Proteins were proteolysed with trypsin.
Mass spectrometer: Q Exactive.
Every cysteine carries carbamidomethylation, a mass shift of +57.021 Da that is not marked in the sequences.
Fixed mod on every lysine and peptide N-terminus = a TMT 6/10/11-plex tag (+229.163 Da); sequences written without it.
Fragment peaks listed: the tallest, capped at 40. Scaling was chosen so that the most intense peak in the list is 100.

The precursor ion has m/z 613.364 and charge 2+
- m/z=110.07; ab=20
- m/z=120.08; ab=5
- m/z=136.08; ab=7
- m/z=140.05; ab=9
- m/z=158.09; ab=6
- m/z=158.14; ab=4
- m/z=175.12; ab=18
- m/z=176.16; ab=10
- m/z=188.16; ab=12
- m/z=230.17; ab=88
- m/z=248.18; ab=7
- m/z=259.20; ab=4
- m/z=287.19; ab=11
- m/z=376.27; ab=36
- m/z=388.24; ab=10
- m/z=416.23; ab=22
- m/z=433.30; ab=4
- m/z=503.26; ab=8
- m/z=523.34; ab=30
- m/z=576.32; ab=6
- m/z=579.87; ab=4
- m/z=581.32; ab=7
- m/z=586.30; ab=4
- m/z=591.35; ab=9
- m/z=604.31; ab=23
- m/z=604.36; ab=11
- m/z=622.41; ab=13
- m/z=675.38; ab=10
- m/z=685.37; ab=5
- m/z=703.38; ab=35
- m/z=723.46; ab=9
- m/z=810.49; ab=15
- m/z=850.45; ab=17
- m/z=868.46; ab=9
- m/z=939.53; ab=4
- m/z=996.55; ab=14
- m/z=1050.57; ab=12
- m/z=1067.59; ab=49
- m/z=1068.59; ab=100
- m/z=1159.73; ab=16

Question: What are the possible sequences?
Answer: GESTVFK (confidence 0.99)

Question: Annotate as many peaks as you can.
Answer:
imm F	120.08
tag ion	230.17
a1	259.20
b1	287.19
y1	376.27
a2	388.24
b2	416.23
b3	503.26
y2	523.34
a4	576.32
b4-18	586.30
b4	604.31
parent-18^2+	604.36
y3	622.41
a5	675.38
b5-18	685.37
b5	703.38
y4	723.46
y5	810.49
b6	850.45
y6	939.53

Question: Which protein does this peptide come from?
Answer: POC1 centriolar protein homolog A (NEMVEDRAFT_v1g162437, A7RTA6), residues 93 to 99.

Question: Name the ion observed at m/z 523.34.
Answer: The ion y2 gives the peak at m/z 523.34; it corresponds to the last 2 residues (FK), charge 1+.